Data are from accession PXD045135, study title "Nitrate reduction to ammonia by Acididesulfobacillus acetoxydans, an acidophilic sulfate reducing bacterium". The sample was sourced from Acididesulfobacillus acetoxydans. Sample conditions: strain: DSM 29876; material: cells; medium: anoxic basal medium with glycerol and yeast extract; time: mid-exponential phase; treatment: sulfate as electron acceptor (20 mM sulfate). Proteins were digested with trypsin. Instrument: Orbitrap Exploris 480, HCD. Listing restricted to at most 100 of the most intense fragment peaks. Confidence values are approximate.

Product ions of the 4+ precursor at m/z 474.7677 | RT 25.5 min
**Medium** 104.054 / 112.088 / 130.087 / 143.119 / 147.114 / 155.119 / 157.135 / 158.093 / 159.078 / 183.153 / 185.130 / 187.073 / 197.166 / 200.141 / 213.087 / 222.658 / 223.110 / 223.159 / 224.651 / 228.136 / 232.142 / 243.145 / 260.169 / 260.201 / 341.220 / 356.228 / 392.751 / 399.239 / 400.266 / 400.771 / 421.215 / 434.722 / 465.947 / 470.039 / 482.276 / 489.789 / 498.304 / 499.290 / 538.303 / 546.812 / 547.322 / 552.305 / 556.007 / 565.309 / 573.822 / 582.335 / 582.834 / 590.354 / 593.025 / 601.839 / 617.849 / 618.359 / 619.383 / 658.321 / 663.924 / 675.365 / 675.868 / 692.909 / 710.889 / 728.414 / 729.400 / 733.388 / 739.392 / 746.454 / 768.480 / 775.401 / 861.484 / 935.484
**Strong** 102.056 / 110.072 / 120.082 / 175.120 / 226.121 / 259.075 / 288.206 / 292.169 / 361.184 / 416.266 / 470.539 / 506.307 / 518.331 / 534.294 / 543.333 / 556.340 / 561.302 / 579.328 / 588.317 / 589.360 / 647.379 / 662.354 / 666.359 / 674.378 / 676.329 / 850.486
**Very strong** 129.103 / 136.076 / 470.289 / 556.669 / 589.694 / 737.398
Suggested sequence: YKALADAANKLASYQLR
Probability correct: 99%
Next best: n/a
Chemical formula: C85H138N24O25; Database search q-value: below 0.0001; Taxon: Acididesulfobacillus acetoxydans; Measured neutral mass: 1895.042 Da
Fragment matches:
136.076 → imm Y
737.398 → y6
416.266 → y3
850.486 → y7
666.359 → y5
175.120 → y1
579.328 → y4
292.169 → b2
288.206 → y2
662.354 → b6
547.322 → b5
582.834 → y10 2+ isotope
617.849 → y11 2+
573.822 → y10-NH3 2+
582.335 → y10 2+
158.093 → y1-NH3
733.388 → b7
861.484 → b16 2+
546.812 → y9 2+
675.868 → y12 2+ isotope
489.789 → y8 2+
399.239 → y3-NH3
710.889 → y13 2+
356.228 → internal NKL
112.088 → imm R-NH3
538.303 → y9-NH3 2+
675.365 → y12 2+